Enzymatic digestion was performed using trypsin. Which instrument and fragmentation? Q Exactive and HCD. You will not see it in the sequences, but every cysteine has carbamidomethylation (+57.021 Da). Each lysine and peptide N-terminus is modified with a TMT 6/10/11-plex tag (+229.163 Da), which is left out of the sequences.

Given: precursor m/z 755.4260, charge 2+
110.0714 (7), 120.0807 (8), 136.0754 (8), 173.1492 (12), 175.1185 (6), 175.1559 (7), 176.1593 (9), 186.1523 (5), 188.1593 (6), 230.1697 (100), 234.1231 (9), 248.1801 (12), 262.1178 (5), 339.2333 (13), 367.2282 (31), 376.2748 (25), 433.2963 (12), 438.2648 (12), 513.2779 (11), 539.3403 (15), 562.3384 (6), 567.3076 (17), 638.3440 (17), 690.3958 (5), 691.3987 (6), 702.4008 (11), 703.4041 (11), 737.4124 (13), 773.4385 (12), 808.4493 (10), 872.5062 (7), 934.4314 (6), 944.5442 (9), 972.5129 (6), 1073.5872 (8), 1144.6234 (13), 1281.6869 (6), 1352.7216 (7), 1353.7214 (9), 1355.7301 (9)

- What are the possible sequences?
  HAEAVAYYK
Assignment confidence: near certain

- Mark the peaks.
  110.0714 is imm H, 136.0754 is imm Y, 230.1697 is intact tag, 339.2333 is a1, 367.2282 is b1, 376.2748 is y1, 438.2648 is b2, 539.3403 is y2, 567.3076 is b3, 638.3440 is b4, 702.4008 is y3, 737.4124 is b5, 773.4385 is y4, 808.4493 is b6, 872.5062 is y5

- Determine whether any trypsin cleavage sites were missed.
  None were missed.

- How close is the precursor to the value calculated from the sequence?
  m/z (calc) = 755.4269; error = -1.2 ppm.